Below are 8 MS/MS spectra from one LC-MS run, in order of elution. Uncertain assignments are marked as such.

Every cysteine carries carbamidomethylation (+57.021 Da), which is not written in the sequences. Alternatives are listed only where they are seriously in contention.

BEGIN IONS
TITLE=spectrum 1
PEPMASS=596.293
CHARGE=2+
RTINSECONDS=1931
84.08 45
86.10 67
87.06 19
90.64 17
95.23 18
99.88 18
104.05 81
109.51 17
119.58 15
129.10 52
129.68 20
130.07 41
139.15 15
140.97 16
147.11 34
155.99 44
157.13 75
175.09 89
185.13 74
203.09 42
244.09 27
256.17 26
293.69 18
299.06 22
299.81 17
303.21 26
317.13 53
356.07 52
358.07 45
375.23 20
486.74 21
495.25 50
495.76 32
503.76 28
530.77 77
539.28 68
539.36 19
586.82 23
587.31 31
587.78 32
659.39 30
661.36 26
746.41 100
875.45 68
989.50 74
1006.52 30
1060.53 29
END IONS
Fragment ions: 147.11 is y1 +K | 303.21 is y2 +R | 659.39 is y5 +NIE | 746.41 is y6 +S | 875.45 is y7 +E | 989.50 is y8 +N | 495.25 is y8++ | 1060.53 is y9 +A | 530.77 is y9++ | 203.09 is b2 +MA | 317.13 is b3 +N | 129.10 is y1-H2O | 486.74 is y8-NH3++ | 175.09 is a2 | 587.78 is p-NH3++ | 244.09 is int(NE) | 84.08 is imm K-NH3 | 86.10 is imm L/I | 87.06 is imm N | 104.05 is imm M
First choice: MANESNIERK (0.99)
Elemental formula: C47H82N16O18S
Theoretical neutral mass: 1190.5714 Da
Cleavages seen: 7 of 9
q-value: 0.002
From protein: Large ribosomal subunit protein uL13 (rplM, Q99S51)
Protein positions: 6-15
Protein's organism: Staphylococcus aureus

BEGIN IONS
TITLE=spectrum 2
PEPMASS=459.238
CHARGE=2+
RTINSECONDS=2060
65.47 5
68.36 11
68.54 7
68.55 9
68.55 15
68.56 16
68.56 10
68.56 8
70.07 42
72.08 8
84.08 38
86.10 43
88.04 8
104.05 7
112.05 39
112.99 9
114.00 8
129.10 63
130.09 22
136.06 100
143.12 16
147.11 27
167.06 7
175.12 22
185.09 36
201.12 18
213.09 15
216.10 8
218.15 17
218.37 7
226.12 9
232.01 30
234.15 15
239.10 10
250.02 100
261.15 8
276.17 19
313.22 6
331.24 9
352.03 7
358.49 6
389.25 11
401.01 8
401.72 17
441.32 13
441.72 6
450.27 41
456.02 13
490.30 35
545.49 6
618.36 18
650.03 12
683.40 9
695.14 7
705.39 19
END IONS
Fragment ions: 175.12 is y1 +R | 276.17 is y2 +T | 389.25 is y3 +I | 490.30 is y4 +T | 618.36 is y5 +Q | 705.39 is y6 +S | 401.72 is y7++ +P | 213.09 is b2 +DP | 88.04 is a1 | 185.09 is a2 | 70.07 is imm P | 86.10 is imm L/I
First choice: DPSQTITR (0.99)
Elemental formula: C37H64N12O15
Theoretical neutral mass: 916.4614 Da
Cleavages seen: 7 of 7
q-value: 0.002
From protein: Alkyl hydroperoxide reductase C (ahpC, P0A0B5)
Protein positions: 101-108
Protein's organism: Staphylococcus aureus

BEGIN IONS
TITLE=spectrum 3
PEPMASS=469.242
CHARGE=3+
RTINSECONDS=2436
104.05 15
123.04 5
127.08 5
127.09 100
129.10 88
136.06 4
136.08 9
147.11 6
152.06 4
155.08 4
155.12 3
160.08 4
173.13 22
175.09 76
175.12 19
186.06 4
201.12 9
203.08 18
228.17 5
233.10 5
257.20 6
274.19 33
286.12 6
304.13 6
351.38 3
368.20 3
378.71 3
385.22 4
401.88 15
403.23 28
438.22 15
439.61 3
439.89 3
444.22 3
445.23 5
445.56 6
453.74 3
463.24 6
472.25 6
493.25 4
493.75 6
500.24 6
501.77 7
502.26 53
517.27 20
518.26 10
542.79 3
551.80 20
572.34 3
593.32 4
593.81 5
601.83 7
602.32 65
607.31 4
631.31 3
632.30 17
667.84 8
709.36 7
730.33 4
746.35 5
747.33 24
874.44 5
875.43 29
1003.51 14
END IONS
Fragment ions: 175.12 is y1 +R | 274.19 is y2 +V | 403.23 is y3 +E | 517.27 is y4 +N | 632.30 is y5 +N[+0.9840] | 747.33 is y6 +D | 875.43 is y7 +K | 438.22 is y7++ | 1003.51 is y8 +K | 502.26 is y8++ | 551.80 is y9++ +V | 368.20 is y9+++ | 602.32 is y10++ +T | 401.88 is y10+++ | 667.84 is y11++ +M | 445.56 is y11+++ | 203.08 is b2 +AM | 304.13 is b3 +T | 445.23 is b8++ | 385.22 is y3-H2O | 500.24 is y4-NH3 | 493.25 is y8-H2O++ | 493.75 is y8-NH3++ | 542.79 is y9-H2O++ | 593.32 is y10-H2O++ | 593.81 is y10-NH3++ | 286.12 is b3-H2O | 378.71 is b7-H2O++ | 175.09 is a2 | 463.24 is p-H2O+++ | 173.13 is int(TV-CO) | 201.12 is int(TV) | 228.17 is int(VK) | 233.10 is int(MT) | 257.20 is int(KK) | 104.05 is imm M
First choice: AMTVKKDN[+0.9840]NEVR (0.95)
Elemental formula: C57H100N18O21S
Theoretical neutral mass: 1404.7031 Da
Cleavages seen: 11 of 11
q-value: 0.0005
From protein: UPF0457 protein SAV2173 (SAV2173, Q931G8)
Protein positions: 2-13
Protein's organism: Staphylococcus aureus

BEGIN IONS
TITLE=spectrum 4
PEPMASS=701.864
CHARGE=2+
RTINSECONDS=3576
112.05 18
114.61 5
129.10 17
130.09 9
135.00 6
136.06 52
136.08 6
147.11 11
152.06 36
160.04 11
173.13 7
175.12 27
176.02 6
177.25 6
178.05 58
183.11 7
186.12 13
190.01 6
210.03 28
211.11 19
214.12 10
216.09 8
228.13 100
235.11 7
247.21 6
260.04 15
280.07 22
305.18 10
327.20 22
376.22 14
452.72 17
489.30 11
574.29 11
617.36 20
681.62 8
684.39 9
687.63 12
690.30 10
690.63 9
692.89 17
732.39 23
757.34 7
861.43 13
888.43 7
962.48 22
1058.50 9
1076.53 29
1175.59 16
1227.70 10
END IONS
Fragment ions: 147.11 is y1 +K | 305.18 is y3 +SA | 376.22 is y4 +A | 489.30 is y5 +I | 617.36 is y6 +Q | 732.39 is y7 +N[+0.9840] | 861.43 is y8 +E | 962.48 is y9 +T | 1076.53 is y10 +N | 1175.59 is y11 +V | 228.13 is b2 +IN | 327.20 is b3 +V | 129.10 is y1-H2O | 130.09 is y1-NH3 | 1058.50 is y10-H2O | 211.11 is b2-NH3
First choice: INVNTEN[+0.9840]QIASAK (0.98)
Elemental formula: C58H99N17O23
Theoretical neutral mass: 1401.7100 Da
Cleavages seen: 10 of 12
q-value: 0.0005
From protein: Fructose-bisphosphate aldolase (fba, P67477)
Protein positions: 230-242
Protein's organism: Staphylococcus aureus

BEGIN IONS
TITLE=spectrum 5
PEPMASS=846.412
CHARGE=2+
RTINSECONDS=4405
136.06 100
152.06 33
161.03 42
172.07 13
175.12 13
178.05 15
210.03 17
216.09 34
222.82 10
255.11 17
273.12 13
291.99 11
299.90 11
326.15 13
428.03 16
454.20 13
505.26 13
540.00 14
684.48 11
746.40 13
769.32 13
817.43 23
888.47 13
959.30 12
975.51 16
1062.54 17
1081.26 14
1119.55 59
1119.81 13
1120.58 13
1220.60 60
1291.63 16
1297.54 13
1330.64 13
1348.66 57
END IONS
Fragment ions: 175.12 is y1 +R | 505.26 is y4 +MAQ | 746.40 is y6 +QI | 817.43 is y7 +A | 888.47 is y8 +A | 975.51 is y9 +S | 1062.54 is y10 +S | 1119.55 is y11 +G | 1220.60 is y12 +T | 1291.63 is y13 +A | 1348.66 is y14 +G | 172.07 is b2 +GN | 273.12 is b3 +T | 1330.64 is y14-H2O | 255.11 is b3-H2O | 326.15 is b4-H2O | 454.20 is b6-H2O
First choice: GNTAGATGSSAAQIMAQR (0.99)
Elemental formula: C66H114N24O26S
Theoretical neutral mass: 1690.8057 Da
Cleavages seen: 13 of 17
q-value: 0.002

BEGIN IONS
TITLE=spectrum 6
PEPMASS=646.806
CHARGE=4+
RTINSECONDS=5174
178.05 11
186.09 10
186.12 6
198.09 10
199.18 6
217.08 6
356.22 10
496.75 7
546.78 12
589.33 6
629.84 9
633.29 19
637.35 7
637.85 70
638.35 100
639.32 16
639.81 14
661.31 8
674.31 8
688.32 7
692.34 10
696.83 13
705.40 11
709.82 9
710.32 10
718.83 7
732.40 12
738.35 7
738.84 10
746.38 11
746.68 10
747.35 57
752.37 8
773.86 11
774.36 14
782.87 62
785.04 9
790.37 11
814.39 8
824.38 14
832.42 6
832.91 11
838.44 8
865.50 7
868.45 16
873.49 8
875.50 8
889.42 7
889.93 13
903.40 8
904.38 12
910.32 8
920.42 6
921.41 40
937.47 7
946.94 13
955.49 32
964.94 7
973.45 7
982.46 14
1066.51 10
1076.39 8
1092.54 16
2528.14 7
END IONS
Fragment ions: 705.40 is y6 | 868.45 is y7 +Y | 955.49 is y8 +S | 1092.54 is y9 +H | 546.78 is y9++ | 639.32 is y11++ +AN | 696.83 is y12++ +D | 747.35 is y13++ +T | 782.87 is y14++ +A | 832.42 is y15++ +V | 889.93 is y16++ +N[+0.9840] | 946.94 is y17++ +N | 982.46 is y18++ +A | 752.37 is y20+++ +YK | 790.37 is y21+++ +N | 692.34 is b7 | 921.41 is b9 +NN[+0.9840] | 937.47 is y8-H2O | 688.32 is y12-NH3++ | 738.35 is y13-H2O++ | 738.84 is y13-NH3++ | 773.86 is y14-H2O++ | 774.36 is y14-NH3++ | 973.45 is y18-H2O++ | 198.09 is b3-H2O | 903.40 is b9-H2O | 904.38 is b9-NH3 | 186.09 is int(AN) | 217.08 is int(TD)
First choice: GSANYKANN[+0.9840]VATDANHSYTSRVDK (0.75) or GSANYKAN[+0.9840]NVATDANHSYTSRVDK (0.25)
The site of the modification is ambiguous.
From protein: UPF0478 protein SAV1739 (SAV1739, Q99TC5)
Protein positions: 140-163
Protein's organism: Staphylococcus aureus

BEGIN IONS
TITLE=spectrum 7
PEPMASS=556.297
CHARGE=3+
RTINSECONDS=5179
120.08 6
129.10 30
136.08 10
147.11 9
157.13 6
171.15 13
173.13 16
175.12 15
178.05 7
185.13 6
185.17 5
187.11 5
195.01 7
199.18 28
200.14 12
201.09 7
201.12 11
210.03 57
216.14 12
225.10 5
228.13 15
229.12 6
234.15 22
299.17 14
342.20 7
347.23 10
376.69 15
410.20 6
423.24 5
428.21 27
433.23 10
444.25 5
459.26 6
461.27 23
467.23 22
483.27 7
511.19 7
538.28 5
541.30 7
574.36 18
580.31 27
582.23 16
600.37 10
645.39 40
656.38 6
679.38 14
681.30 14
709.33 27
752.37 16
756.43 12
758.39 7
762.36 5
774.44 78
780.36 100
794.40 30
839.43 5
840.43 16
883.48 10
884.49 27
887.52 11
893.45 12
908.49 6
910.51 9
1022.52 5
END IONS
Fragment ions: 147.11 is y1 +K | 234.15 is y2 +S | 347.23 is y3 +I | 461.27 is y4 +N | 574.36 is y5 +I | 645.39 is y6 +A | 774.44 is y7 +E | 887.52 is y8 +I | 423.24 is b4 | 709.33 is b7 +N[+0.9840]GN | 780.36 is b8 +A | 893.45 is b9 +I | 129.10 is y1-H2O | 216.14 is y2-H2O | 444.25 is y4-NH3 | 756.43 is y7-H2O | 762.36 is b8-H2O | 752.37 is b15-NH3++ | 171.15 is a2 | 157.13 is int(AI-CO) | 173.13 is int(IS-CO) | 185.13 is int(AI) | 187.11 is int(VS) | 200.14 is int(IN-CO) | 201.09 is int(EA) | 201.12 is int(IS) | 225.10 is int(SH) | 228.13 is int(IN) | 299.17 is int(NAI) | 428.21 is int(NAIE)
First choice: VVSHN[+0.9840]GNAIEAINISK (0.65) or VVSHNGN[+0.9840]AIEAINISK (0.30)
The site of the modification is ambiguous.
From protein: Thymidine kinase (tdk, P65230)
Protein positions: 55-70
Protein's organism: Staphylococcus aureus

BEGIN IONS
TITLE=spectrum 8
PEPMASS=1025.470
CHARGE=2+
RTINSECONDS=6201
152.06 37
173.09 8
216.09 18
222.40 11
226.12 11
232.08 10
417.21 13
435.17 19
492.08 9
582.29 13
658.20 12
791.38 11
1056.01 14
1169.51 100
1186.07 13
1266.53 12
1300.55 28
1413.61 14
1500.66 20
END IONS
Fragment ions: 582.29 is y5 | 1169.51 is y11 | 1300.55 is y12 +M | 1500.66 is y14 +SL | 173.09 is b2 +AT | 226.12 is b3-H2O
First choice: ATAASFSLMPSSNSDGNYTK as its M+1 isotope (0.90)
Elemental formula: C86H133N23O33S
Theoretical neutral mass: 2047.9157 Da
Cleavages seen: 5 of 19
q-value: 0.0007

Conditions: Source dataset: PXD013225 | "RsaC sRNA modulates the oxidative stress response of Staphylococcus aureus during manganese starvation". Sample species: Staphylococcus aureus. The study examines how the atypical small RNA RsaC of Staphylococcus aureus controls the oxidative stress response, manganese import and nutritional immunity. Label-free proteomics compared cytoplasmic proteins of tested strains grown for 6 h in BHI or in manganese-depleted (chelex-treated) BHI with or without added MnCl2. Sample details: material: cytoplasmic proteins; method: label-free nanoLC-MS/MS. Proteolysis was carried out with trypsin.